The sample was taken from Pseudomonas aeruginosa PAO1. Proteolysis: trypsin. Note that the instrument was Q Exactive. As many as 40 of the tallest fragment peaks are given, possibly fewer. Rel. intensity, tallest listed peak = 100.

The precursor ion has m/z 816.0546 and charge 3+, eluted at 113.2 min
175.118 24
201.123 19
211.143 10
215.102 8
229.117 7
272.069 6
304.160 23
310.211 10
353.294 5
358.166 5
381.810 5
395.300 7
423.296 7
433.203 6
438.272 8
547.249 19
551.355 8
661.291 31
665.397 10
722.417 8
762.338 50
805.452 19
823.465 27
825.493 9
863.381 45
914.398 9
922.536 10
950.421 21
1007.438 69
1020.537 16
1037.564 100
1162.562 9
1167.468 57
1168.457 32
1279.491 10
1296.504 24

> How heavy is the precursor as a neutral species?
2445.142 Da, from (m/z − 1.00728) × 3.

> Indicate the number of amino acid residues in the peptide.
Peptide length = 22 residues.

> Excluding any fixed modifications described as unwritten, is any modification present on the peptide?
Yes, the peptide is modified: carbamidomethylation on C13.

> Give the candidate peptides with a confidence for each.
IPLVQNGTVDIEC[Carbamidomethyl]GSTTNNEER
Confidence in the match: 99%
Competing matches: none found

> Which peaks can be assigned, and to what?
175.118 → y1
201.123 → int. TV
211.143 → b2
215.102 → int. VD
229.117 → int. DI
304.160 → y2
310.211 → int. PLV
395.300 → a4
423.296 → b4
433.203 → y3
438.272 → int. PLVQ
547.249 → y4
551.355 → b5
661.291 → y5
665.397 → b6
722.417 → b7
762.338 → y6
805.452 → b8-H2O
823.465 → b8
863.381 → y7
922.536 → b9
950.421 → y8
1007.438 → y9
1020.537 → b10-NH3
1037.564 → b10
1167.468 → y10
1279.491 → y11-NH3
1296.504 → y11

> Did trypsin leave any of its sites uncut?
Count: 0.